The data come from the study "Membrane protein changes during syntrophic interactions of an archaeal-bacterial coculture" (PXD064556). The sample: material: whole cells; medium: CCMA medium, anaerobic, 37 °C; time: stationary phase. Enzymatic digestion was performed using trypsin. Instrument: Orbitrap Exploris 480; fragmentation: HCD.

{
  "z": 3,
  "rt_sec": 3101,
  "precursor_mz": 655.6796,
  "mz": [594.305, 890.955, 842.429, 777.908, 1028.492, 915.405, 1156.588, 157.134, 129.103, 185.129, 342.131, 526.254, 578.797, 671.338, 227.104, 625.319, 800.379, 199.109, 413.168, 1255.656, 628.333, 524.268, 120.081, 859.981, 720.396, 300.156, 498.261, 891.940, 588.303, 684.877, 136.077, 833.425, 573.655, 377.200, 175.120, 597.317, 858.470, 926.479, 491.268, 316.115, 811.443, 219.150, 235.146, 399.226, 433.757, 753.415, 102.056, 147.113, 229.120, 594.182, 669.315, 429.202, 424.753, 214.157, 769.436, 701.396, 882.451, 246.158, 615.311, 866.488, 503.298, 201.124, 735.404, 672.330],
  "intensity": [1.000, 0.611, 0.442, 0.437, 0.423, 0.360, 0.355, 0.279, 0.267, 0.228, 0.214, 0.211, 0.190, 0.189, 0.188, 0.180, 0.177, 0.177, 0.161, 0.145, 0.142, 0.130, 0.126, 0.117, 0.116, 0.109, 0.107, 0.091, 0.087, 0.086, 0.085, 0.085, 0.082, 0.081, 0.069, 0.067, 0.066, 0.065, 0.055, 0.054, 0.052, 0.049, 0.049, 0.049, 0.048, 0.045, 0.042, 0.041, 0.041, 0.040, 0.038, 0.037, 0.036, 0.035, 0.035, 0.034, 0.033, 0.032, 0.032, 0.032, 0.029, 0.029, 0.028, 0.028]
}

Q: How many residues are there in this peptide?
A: 17 residues long.

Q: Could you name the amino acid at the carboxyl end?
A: Arginine (R)

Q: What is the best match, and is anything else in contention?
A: LAPEDALVKLDEFFMAR (99%)

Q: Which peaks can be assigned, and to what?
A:
* 102.056 = imm(E)
* 120.081 = imm(F)
* 157.134 = a2
* 175.120 = y1
* 185.129 = b2
* 199.109 = internal PE-CO
* 201.124 = internal LD-CO
* 227.104 = internal PE
* 229.120 = internal LD
* 246.158 = y2
* 300.156 = internal DAL
* 316.115 = internal EDA
* 342.131 = internal PED
* 377.200 = y3
* 399.226 = internal DALV
* 413.168 = internal APED
* 429.202 = internal EDAL
* 498.261 = a5
* 524.268 = y4
* 526.254 = b5
* 578.797 = y9 2+
* 594.305 = y15 3+
* 625.319 = internal PEDALV
* 628.333 = y10 2+
* 671.338 = y5
* 684.877 = y11 2+
* 720.396 = y12 2+
* 777.908 = y13 2+
* 800.379 = y6
* 833.425 = y14-H2O 2+
* 842.429 = y14 2+
* 890.955 = y15 2+
* 915.405 = y7
* 926.479 = y16 2+
* 1028.492 = y8
* 1156.588 = y9
* 1255.656 = y10